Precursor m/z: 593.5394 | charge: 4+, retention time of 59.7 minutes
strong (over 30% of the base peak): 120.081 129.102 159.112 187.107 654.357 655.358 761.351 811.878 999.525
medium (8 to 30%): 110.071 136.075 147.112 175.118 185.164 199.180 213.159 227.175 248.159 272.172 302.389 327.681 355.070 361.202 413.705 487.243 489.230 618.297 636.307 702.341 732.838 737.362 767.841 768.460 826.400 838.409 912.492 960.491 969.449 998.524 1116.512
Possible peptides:
  KHSPGEITGPGGHFMTSDSSLTK [90%]
Modifications: none | Calculated mass: 2370.1274 Da | Precursor error: +0.5 ppm | Explained intensity: 30% | Precursor neutral mass: 2370.128 Da | Stretches of unproven order: K1-E6, P10-H13, S17-L21
Peak labels:
  147.112 y(1) +K
  248.159 y(2) +T
  737.362 y(7)
  838.409 y(8) +T
  969.449 y(9) +M
  1116.512 y(10) +F
  732.838 y(14)++
  761.351 y(15)++ +G
  811.878 y(16)++ +T
  636.307 b(6)
  129.102 y(1)-H2O
  618.297 b(6)-H2O
  110.071 immonium H
  120.081 immonium F

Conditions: Species listed for the study: Mus musculus and Rattus norvegicus. Protease used: trypsin. The experiment used HCD for fragmentation.